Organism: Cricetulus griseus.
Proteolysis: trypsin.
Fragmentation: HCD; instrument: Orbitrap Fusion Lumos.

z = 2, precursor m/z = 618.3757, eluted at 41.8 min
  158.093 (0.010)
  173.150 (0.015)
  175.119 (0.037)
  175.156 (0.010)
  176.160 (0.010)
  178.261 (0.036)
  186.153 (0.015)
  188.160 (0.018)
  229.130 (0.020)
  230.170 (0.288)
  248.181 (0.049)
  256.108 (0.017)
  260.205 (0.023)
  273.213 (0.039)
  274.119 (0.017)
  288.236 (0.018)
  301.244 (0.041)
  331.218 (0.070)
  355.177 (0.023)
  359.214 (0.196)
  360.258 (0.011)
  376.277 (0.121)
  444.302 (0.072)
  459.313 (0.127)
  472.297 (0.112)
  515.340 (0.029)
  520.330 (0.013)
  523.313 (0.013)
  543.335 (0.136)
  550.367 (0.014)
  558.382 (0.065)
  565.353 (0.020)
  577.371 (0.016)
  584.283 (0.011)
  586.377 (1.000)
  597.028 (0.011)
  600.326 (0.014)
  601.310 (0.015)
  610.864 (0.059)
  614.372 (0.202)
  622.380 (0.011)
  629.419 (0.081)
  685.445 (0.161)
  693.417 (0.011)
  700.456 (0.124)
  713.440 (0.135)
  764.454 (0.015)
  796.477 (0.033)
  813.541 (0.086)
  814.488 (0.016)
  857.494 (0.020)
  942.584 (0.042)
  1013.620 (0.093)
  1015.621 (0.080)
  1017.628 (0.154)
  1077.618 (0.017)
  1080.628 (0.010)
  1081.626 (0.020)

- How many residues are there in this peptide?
  It has 7 residues.

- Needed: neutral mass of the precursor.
  From (m/z − 1.00728) × 2 we get 1234.737 Da.

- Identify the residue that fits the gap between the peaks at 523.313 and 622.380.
  That is a gap of 99.067, so it matches valine (V) (residue mass 99.068).

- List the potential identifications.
  1) [TMT6plex]-EIAAVM[Oxidation]K[TMT6plex] (confidence 99%)

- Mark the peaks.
  230.17: intact tag
331.22: a(1)+
359.21: b(1)+
376.28: y(1)+
444.30: a(2)+
459.31: y(2)-CH4SO+
472.30: b(2)+
515.34: a(3)+
523.31: y(2)+
543.34: b(3)+
558.38: y(3)-CH4SO+
586.38: a(4)+
614.37: b(4)+
622.38: y(3)+
629.42: y(4)-CH4SO+
685.45: a(5)+
693.42: y(4)+
700.46: y(5)-CH4SO+
713.44: b(5)+
764.45: y(5)+
796.48: b(6)-CH4SO+
813.54: y(6)-CH4SO+

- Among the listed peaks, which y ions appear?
  y1, y2, y3, y4 and y5.

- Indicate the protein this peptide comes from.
  Aspartate aminotransferase (H671_3g9301, A0A061IAK8), residues 228 to 234; the same sequence is also encoded elsewhere (other genes: 3).

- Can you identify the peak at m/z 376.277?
  You are looking at y(1)+ at m/z 376.277, which corresponds to the last residue (K), charge 1+.

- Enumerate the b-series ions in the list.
  b1, b2, b3, b4 and b5.